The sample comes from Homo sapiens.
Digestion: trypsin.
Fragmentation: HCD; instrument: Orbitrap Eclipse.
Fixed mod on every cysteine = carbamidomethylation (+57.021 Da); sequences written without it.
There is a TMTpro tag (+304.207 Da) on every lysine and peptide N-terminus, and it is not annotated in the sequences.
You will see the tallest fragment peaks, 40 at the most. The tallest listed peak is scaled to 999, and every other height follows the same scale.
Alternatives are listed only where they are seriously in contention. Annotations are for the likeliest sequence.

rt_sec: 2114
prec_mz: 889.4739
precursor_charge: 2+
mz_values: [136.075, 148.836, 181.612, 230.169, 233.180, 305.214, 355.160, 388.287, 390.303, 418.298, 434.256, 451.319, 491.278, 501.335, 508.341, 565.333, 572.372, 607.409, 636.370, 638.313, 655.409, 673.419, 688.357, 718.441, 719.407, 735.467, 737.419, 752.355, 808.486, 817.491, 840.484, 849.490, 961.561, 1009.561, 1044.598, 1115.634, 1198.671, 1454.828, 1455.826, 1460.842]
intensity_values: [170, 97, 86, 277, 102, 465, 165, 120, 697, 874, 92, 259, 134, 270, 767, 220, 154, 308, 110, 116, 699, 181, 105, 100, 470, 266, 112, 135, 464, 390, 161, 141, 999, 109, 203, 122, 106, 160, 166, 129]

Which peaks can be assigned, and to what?
- 451.319: y1 +K
- 508.341: y2 +G
- 607.409: y3 +V
- 735.467: y4 +Q
- 961.561: y6 +PE
- 418.298: b1 +I
- 565.333: b2 +M[Oxidation]
- 636.370: b3 +A
- 718.441: y4-17
- 1044.598: y7-98
- 1115.634: y8-98
- 501.335: b2-64
- 572.372: b3-64
- 719.407: b4-98
- 390.303: a1
- 840.484: parent-98^2
- 355.160: internal-PEQ
- 305.214: cleaved tag

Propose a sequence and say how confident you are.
{"IM[Oxidation]AT[Phospho]PEQVGK": "99%"}

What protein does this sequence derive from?
X-ray repair cross-complementing protein 6 (XRCC6, P12956), residues 452 to 461.